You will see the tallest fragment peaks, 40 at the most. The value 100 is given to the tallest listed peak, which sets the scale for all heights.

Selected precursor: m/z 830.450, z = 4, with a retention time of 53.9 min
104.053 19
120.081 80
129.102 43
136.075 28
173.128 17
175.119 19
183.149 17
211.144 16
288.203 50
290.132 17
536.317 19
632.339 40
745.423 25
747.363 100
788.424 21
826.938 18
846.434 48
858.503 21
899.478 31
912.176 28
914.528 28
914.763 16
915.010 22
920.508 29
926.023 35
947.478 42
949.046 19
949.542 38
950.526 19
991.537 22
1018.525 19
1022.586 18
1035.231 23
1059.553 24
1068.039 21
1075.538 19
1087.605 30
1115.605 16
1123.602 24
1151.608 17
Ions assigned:
175.119 y1 +R
288.203 y2 +L
747.363 y6
846.434 y7 +V
947.478 y8 +T
1018.525 y9 +A
1075.538 y10 +G
1068.039 y19²⁺
632.339 b5
745.423 b6 +L
858.503 b7 +I
536.317 b9²⁺ +VN
949.046 b16²⁺
1022.586 b17²⁺ +F
120.081 immonium F
949.542 b16²⁺ iso1
Call: FQDKILIVNLSQLERVFEAGATVDENTLR
Match confidence: 0.99
PTMs: none
Formula: C147H240N40O47
Intensity explained: 51%
Bonds covered: 14 of 28
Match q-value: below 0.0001
Source protein: Large ribosomal subunit protein uL15 (rplO, B2UQM8)
Location: 72-100
Taxon: Akkermansia muciniphila
Observed mass: 3317.771 Da
Stretches of unproven order: F1-I5, V8-N9, S11-V16, E18-A19, D24-T27

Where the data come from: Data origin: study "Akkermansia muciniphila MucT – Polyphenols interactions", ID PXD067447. This one is from Akkermansia muciniphila ATCC BAA-835. Recorded for this sample: strain: MucT (ATCC BAA-835); material: cells; medium: basal medium; treatment: vehicle control; time: 21 h. Digestion enzyme: trypsin. Fragmentation: HCD; instrument: Orbitrap Exploris 480.